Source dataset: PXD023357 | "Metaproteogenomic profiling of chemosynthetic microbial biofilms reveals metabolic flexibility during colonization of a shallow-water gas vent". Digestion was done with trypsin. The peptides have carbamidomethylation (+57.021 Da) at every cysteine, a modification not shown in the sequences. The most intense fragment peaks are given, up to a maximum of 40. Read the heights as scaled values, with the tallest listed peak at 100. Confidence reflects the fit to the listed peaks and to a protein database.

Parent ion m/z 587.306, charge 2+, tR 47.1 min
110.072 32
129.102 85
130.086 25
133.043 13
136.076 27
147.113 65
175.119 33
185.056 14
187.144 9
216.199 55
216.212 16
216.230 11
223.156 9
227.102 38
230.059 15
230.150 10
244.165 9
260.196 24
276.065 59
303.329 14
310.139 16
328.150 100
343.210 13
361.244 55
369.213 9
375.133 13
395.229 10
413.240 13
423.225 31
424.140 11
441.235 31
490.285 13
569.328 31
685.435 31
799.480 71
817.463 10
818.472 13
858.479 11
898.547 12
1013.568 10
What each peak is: 147.11 is y1, 244.17 is y2, 685.44 is y6, 799.48 is y7, 898.55 is y8, 1013.57 is y9, 276.07 is b2, 375.13 is b3, 129.10 is y1-H2O, 130.09 is y1-NH3, 133.04 is a1, 343.21 is int. SVR
Call: CDVNVSVRPK (confident, 99%)
Molecular formula: C48H84N16O16S
Theoretical neutral mass: 1172.5972 Da
Backbone bonds with an ion: 6 of 9
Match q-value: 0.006
Neutral mass: 1172.597 Da
Order not shown by the fragments: V5-R8